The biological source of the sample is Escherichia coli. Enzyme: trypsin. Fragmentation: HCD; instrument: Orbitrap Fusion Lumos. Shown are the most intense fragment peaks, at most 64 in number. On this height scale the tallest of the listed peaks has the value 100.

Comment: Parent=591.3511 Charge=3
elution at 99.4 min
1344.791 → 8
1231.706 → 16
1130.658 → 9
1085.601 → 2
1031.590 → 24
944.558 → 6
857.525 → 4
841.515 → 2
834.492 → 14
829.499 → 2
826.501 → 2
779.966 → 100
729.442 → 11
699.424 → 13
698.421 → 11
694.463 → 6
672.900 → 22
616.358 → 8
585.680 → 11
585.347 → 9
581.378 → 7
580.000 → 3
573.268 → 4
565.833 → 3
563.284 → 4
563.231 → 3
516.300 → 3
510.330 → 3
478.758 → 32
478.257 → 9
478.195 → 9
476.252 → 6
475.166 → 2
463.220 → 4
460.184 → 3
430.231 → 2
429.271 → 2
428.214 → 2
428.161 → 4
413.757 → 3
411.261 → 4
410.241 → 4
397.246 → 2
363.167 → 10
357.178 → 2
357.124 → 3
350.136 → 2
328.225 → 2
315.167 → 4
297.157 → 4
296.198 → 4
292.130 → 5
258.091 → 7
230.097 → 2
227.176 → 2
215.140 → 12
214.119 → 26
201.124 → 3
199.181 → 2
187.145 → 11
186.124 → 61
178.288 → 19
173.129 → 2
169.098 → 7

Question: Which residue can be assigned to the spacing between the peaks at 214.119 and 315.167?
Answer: Spacing 101.048 -> threonine (T), residue mass 101.048.

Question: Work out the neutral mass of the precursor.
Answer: Evaluating 3 × (m/z − 1.00728) gives 1771.031 Da.

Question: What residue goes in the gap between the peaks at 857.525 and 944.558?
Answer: The gap amounts to 87.033; the matching residue is serine (S) at residue mass 87.032.

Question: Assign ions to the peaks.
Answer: y3++ at 187.145, y5 at 581.378, y6 at 694.463, y7 at 857.525, y7++ at 429.271, y8 at 944.558, y9 at 1031.590, y9++ at 516.300, y10 at 1130.658, y10++ at 565.833, y11 at 1231.706, y11++ at 616.358, y12 at 1344.791, y12++ at 672.900, y13++ at 729.442, y14++ at 779.966, y15++ at 829.499, b2 at 214.119, b3 at 315.167, b3-H2O at 297.157, b4-H2O at 410.241, a2 at 186.124, precursor-H2O+++ at 585.347, precursor-NH3+++ at 585.680, int VT-CO at 173.129, int II-CO at 199.181, int VT at 201.124, int TI at 215.140, int II at 227.176, int TII at 328.225

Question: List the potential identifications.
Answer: NVTIITVSSYIAHLLK (confident, 99%)

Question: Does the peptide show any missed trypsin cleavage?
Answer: Missed sites: 0.

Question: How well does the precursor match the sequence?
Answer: The calculated m/z equals 591.3487; accordingly, the error equals +4.0 ppm.